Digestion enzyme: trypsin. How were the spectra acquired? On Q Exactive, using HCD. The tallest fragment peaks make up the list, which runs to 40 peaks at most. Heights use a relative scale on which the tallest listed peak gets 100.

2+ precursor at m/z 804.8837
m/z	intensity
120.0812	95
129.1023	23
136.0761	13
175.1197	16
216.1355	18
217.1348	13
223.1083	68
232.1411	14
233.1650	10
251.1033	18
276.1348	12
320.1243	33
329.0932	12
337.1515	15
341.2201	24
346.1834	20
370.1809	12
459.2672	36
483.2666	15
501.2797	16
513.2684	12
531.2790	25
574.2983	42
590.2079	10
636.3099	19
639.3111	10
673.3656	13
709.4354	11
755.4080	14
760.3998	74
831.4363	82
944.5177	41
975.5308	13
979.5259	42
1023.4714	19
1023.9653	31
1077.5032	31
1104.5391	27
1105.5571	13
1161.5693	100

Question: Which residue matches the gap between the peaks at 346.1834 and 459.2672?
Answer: The interval measures 113.0838 and matches leucine or isoleucine (L/I), residue mass 113.0841.

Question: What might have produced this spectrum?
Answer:
1. DGFQGC[+57.0215]LASVDLNGR (0.99)

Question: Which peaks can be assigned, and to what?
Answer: 120.08 immonium F | 175.12 y1 | 232.14 y2 | 276.13 int(FQ) | 320.12 b3 | 346.18 y3 | 459.27 y4 | 574.30 y5 | 636.31 y12-H2O^2 | 673.37 y6 | 760.40 y7 | 831.44 y8 | 944.52 y9 | 1104.54 y10 | 1161.57 y11

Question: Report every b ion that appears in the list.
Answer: b3.

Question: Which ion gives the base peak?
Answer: The peak at m/z 1161.5693 is y11: the last 11 residues (GCLASVDLNGR), charge 1+.

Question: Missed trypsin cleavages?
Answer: No missed cleavages.

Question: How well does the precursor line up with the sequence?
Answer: The m/z should be 804.8754 in theory, so the error is +10.3 ppm.